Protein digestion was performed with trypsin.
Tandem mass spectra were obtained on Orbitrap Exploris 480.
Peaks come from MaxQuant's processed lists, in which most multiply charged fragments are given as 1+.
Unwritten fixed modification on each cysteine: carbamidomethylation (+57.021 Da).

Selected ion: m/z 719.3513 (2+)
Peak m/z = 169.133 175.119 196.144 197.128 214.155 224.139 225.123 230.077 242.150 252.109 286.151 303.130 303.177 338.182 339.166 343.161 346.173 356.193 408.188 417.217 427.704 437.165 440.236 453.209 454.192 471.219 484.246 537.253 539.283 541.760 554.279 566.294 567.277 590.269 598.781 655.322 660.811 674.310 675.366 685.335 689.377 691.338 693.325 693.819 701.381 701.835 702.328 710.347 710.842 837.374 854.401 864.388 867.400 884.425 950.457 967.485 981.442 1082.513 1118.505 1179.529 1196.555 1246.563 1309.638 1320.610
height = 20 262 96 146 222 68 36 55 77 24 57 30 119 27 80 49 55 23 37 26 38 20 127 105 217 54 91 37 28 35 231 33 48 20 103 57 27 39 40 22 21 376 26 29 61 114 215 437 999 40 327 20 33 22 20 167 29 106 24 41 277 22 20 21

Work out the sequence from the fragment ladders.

The precursor at m/z 719.3513 with charge 2+ has a neutral mass of 1436.688 Da.

y series, C-terminal residue first, counted from water plus a proton (19.018):
y1 175.119: +156.101 = R
y2 303.177: +128.058 = Q
y3 440.236: +137.059 = H
y4 554.279: +114.043 = N
y5 691.338: +137.059 = H
y6 854.401: +163.063 = Y
y7 967.485: +113.084 = L/I
y8 1082.513: +115.028 = D
y9 1196.555: +114.042 = N
y10 1309.638: +113.083 = L/I
Subtracting the last y ion from MH+: 128.06 = Q

b ladder (N-terminus first), start = proton (1.007):
b2 242.150: +241.143 = perhaps L/I + Q (order unknown)
b3 356.193: +114.043 = N
b4 471.219: +115.026 = D
b 884.425: +413.206 = an unassigned stretch

The match is the peptide QLNDLYHNHQR. Its calculated mass is 1436.691 Da. The mass differences alone cannot distinguish L from I.

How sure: very high
Explained peaks:
* 175.119 = y1
* 303.177 = y2
* 440.236 = y3
* 554.279 = y4
* 691.338 = y5
* 346.173 = y5²⁺
* 854.401 = y6
* 427.704 = y6²⁺
* 967.485 = y7
* 484.246 = y7²⁺
* 1082.513 = y8
* 541.760 = y8²⁺
* 1196.555 = y9
* 598.781 = y9²⁺
* 1309.638 = y10
* 655.322 = y10²⁺
* 242.150 = b2
* 356.193 = b3
* 471.219 = b4
* 884.425 = b7
* 286.151 = y2-NH3
* 537.253 = y4-NH3
* 674.310 = y5-NH3
* 837.374 = y6-NH3
* 950.457 = y7-NH3
* 1179.529 = y9-NH3
* 590.269 = y9-NH3²⁺
* 224.139 = b2-H2O
* 225.123 = b2-NH3
* 338.182 = b3-H2O
* 339.166 = b3-NH3
* 453.209 = b4-H2O
* 454.192 = b4-NH3
* 566.294 = b5-H2O
* 567.277 = b5-NH3
* 867.400 = b7-NH3
* 981.442 = b8-NH3
* 1118.505 = b9-NH3
* 1246.563 = b10-NH3
* 214.155 = a2
* 710.347 = p-H2O²⁺
* 710.842 = p-NH3²⁺
* 230.077 = internal ND
* 252.109 = internal HN
* 343.161 = internal LND